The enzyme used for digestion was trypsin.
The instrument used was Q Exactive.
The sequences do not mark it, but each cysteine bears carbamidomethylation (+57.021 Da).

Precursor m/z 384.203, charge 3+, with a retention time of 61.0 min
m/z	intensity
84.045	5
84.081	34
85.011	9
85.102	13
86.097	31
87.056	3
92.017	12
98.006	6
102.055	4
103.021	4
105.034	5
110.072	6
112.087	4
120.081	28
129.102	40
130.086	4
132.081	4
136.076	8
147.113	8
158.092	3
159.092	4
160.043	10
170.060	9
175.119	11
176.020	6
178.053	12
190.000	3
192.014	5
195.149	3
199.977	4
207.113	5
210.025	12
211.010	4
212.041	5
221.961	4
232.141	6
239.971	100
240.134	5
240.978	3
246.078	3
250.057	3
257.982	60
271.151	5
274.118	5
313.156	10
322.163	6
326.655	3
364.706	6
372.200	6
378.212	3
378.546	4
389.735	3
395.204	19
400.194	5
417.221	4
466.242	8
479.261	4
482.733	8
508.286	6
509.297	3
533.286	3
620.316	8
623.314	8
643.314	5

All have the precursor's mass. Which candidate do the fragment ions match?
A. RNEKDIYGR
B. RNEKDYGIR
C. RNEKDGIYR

RNEKDIYGR, candidate A. The b and y ions that match come to 9 for A, 7 for B and 7 for C.

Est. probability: 0.99
Peak assignments: 84.05 imm(E-H2O); 84.08 imm(K-NH3); 86.10 imm(L/I); 87.06 imm(N); 102.06 imm(E); 112.09 imm(R-NH3); 136.08 imm(Y); 158.09 y1-NH3; 175.12 y1; 232.14 y2; 271.15 b2; 313.16 b5-H2O(2+); 322.16 b5(2+); 372.20 a3; 395.20 y3; 400.19 b3; 508.29 y4; 623.31 y5; 643.31 b5